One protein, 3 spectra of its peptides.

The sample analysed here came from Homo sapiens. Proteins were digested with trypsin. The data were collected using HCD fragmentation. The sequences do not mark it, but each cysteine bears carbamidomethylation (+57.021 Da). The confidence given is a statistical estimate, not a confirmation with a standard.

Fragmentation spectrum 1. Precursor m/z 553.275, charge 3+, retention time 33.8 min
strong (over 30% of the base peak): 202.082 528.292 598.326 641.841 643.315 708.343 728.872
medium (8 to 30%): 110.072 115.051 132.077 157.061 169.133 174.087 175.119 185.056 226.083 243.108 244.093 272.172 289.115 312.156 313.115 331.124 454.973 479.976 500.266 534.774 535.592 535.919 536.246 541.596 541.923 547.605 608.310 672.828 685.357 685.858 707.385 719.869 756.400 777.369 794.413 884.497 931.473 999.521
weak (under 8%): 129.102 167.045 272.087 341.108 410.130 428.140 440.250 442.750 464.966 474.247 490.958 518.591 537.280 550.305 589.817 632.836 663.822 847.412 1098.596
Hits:
1. SNSSSPVDKLN[Deamidated]QQPR [fairly high]
Labelled peaks: 174.087 (a2) | 175.119 (y1) | 185.056 (b2-NH3) | 202.082 (b2) | 244.093 (int(N[Deamidated]Q)) | 272.087 (b3-NH3) | 272.172 (y2) | 289.115 (b3) | 312.156 (int(PVD)) | 440.250 (int(PVDK)) | 442.750 (y7^2) | 500.266 (y8^2) | 528.292 (y4) | 547.605 (precursor-NH3^3) | 589.817 (y10-NH3^2) | 598.326 (y10^2) | 632.836 (y11-H2O^2) | 641.841 (y11^2) | 643.315 (y5) | 685.357 (y12^2) | 685.858 (y12^2 13C) | 719.869 (y13-H2O^2) | 728.872 (y13^2) | 756.400 (y6) | 884.497 (y7) | 999.521 (y8) | 1098.596 (y9)

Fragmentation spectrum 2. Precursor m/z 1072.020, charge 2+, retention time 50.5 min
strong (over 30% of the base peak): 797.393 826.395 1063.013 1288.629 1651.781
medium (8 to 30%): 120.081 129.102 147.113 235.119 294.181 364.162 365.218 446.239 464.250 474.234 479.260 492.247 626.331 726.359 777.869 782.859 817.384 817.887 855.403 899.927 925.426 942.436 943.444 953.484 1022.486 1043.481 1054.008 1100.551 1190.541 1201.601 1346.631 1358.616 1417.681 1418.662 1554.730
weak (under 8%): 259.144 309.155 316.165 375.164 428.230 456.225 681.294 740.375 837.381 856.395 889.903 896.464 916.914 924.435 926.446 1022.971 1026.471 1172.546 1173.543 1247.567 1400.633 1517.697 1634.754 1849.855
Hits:
1. VGTSFPHESTFGVGNFNAFK [high]
Labelled peaks: 120.081 (imm. F) | 129.102 (a2) | 147.113 (y1) | 235.119 (int(PH)) | 294.181 (y2) | 364.162 (int(PHE)) | 365.218 (y3) | 464.250 (a5) | 474.234 (b5-H2O) | 479.260 (y4) | 492.247 (b5) | 626.331 (y5) | 726.359 (b7) | 740.375 (y6) | 777.869 (y14^2) | 797.393 (y7) | 817.384 (y15-H2O^2) | 817.887 (y15-NH3^2) | 826.395 (y15^2) | 837.381 (b8-H2O) | 855.403 (b8) | 889.903 (b17^2) | 896.464 (y8) | 899.927 (y16^2) | 916.914 (b18-NH3^2) | 925.426 (b18^2) | 942.436 (b9) | 943.444 (y17^2) | 953.484 (y9) | 1022.486 (y19^2) | 1043.481 (b10) | 1063.013 (precursor-H2O^2) | 1100.551 (y10) | 1172.546 (b11-H2O) | 1173.543 (b11-H2O 13C) | 1190.541 (b11) | 1201.601 (y11) | 1247.567 (b12) | 1288.629 (y12) | 1346.631 (b13) | 1400.633 (y13-NH3) | 1417.681 (y13) | 1517.697 (b15) | 1554.730 (y14) | 1634.754 (y15-NH3) | 1651.781 (y15) | 1849.855 (b18)

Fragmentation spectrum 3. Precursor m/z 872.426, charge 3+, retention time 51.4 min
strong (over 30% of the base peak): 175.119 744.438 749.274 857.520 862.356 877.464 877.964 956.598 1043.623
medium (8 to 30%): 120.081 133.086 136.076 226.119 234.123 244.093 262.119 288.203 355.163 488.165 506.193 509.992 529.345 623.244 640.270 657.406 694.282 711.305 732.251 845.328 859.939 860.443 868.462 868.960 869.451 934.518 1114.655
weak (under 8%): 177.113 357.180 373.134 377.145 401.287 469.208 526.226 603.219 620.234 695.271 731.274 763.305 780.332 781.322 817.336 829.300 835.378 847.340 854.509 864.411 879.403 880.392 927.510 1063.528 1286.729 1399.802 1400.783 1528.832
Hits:
1. NFDENEIPQENGNASVISQQIIR [high]
Labelled peaks: 120.081 (imm. F) | 175.119 (y1) | 226.119 (int(PQ)) | 234.123 (a2) | 244.093 (int(EN)) | 262.119 (b2) | 288.203 (y2) | 355.163 (int(PQE)) | 357.180 (int(NEI)) | 373.134 (int(ENE)) | 377.145 (b3) | 401.287 (y3) | 469.208 (int(PQEN)) | 488.165 (int(DENE)) | 506.193 (b4) | 526.226 (int(PQENG)) | 529.345 (y4) | 620.234 (b5) | 640.270 (int(PQENGN)) | 657.406 (y5) | 732.251 (b6-NH3) | 744.438 (y6) | 749.274 (b6) | 845.328 (b7-NH3) | 857.520 (y7) | 862.356 (b7) | 868.462 (y16-H2O^2) | 868.960 (y16-NH3^2) | 877.464 (y16^2) | 877.964 (y16^2 13C) | 956.598 (y8) | 1043.623 (y9) | 1114.655 (y10)

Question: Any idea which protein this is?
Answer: Vasculin (GPBP1, Q86WP2).

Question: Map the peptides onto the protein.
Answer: VGTSFPHESTFGVGNFNAFK (234-253), SNSSSPVDKLNQQPR (272-286), NFDENEIPQENGNASVISQQIIR (346-368).

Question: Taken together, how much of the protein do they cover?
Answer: Of the 473 residues in the protein, the peptides cover 58, or 12%.